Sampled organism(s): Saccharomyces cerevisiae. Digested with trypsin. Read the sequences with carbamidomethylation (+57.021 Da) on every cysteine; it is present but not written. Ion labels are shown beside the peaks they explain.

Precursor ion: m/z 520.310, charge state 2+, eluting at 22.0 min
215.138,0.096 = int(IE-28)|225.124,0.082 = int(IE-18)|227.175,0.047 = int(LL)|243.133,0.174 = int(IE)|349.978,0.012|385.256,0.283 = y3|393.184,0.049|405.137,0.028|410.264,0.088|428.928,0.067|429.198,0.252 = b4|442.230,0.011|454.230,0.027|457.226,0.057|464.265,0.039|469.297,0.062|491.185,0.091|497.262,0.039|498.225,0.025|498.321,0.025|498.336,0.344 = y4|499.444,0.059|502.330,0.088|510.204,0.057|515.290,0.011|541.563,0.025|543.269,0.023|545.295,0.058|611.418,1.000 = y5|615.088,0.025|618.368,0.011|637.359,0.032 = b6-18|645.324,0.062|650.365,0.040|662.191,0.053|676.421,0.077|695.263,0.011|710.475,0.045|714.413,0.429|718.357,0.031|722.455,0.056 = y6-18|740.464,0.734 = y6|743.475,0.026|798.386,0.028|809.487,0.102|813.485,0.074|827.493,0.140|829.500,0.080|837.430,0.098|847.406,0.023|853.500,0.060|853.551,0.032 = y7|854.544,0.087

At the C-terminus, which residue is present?
It is arginine (R).

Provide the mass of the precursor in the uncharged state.
1038.605 Da, which is the difference m/z − 1.00728 multiplied by 2.

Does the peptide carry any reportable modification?
Modifications to report: none.

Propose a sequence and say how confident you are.
- DAIELLIPR | firm, 99%

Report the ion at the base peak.
The peak at m/z 611.418 is the ion y5, which here means the last 5 residues (LLIPR), charge 1+.

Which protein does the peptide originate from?
Probable ADP-ribose 1''-phosphate phosphatase YML087W (YMR087W, Q04299), residues 269 to 277.

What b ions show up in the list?
b4.